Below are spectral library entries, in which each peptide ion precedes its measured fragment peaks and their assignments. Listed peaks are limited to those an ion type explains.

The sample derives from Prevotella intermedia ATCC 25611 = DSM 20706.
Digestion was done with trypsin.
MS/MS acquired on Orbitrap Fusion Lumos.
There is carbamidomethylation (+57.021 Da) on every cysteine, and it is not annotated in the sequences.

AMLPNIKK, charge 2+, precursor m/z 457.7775
84.0804 2.5 imm. K-NH3
86.0961 27.6 imm. L/I
104.0526 2.6 imm. M
129.1020 12.2 y1-H2O
130.0860 3.0 y1-NH3
147.1125 5.8 y1
175.0897 73.2 a2
183.1489 1.4 internal-LP-CO
200.1392 1.2 internal-NI-CO
203.0847 74.7 b2
211.1439 1.7 internal-LP
212.1027 23.7 internal-PN
217.1367 8.9 internal-ML-CO
228.1341 1.6 internal-NI
242.1861 6.1 internal-IK
245.1317 2.2 internal-ML
257.1970 2.8 y2-H2O
275.2076 13.2 y2
300.1972 12.6 y5^2+
316.1687 3.3 b3
325.1868 27.2 internal-LPN
356.7391 9.1 y6^2+
388.2917 6.5 y3
422.2594 1.4 y7^2+
438.2707 6.9 internal-LPNI
453.2818 10.1 internal-PNIK
485.3080 2.0 y4-NH3
502.3344 7.5 y4
582.3649 2.1 y5-NH3
599.3871 100.0 y5
712.4708 34.2 y6
843.5106 3.2 y7
Estimated probability: 0.99